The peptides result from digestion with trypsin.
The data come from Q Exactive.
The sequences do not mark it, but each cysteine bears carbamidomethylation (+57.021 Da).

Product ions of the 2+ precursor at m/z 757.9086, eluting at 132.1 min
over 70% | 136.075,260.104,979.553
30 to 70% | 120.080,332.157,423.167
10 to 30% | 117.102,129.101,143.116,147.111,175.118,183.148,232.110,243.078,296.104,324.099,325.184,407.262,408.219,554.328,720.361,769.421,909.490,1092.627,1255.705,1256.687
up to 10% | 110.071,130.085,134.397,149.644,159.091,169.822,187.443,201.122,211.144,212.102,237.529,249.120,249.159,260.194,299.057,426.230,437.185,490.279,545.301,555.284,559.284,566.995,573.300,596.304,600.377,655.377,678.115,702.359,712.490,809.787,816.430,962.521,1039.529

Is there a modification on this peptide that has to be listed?
No, there is none to report.

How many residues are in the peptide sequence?
12 residues.

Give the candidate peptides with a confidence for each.
1) VCYLPLNTFFLK [confident, 99%]

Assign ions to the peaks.
979.553 [y(8)], 260.104 [b(2)], 136.075 [immonium Y], 120.080 [immonium F], 423.167 [b(3)], 1255.705 [y(10)], 325.184 [internal PLN], 232.110 [a(2)], 296.104 [internal CY-CO], 1092.627 [y(9)], 720.361 [internal PLNTFF], 129.101 [y(1)-H2O], 324.099 [internal CY], 407.262 [y(3)], 147.111 [y(1)], 769.421 [y(6)], 183.148 [internal LP-CO], 554.328 [y(4)], 573.300 [internal PLNTF], 655.377 [y(5)], 426.230 [internal PLNT], 962.521 [y(8)-NH3], 490.279 [y(8)²⁺], 211.144 [internal LP], 260.194 [y(2)], 249.120 [internal TF], 130.085 [y(1)-NH3]

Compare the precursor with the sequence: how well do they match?
Against the calculated m/z of 757.9074, the error is +1.5 ppm.